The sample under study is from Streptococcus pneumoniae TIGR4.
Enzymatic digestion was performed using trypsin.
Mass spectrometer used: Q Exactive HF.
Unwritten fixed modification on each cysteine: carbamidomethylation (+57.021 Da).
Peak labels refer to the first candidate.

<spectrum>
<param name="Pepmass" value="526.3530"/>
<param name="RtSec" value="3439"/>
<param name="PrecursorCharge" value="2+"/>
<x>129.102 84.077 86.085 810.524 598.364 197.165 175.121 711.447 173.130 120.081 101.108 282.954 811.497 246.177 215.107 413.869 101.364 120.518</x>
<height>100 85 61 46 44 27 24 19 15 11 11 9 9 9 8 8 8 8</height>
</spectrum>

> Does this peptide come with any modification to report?
No.

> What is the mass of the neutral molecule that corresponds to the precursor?
The value is 1050.691 Da, the product of (m/z − 1.00728) and 2.

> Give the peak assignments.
[(175.121, "y1 +R"), (598.364, "y5"), (711.447, "y6 +L"), (810.524, "y7 +V"), (101.108, "a1")]

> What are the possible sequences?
{"KIVLPQVVR": 0.99}

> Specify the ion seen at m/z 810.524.
The peak at m/z 810.524 is the ion y7, which here means the last 7 residues (VLPQVVR), charge 1+.

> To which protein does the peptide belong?
Amino acid ABC transporter, amino acid-binding protein/permease protein (SP_0453, A0A0H2UNP9), residues 424 to 432.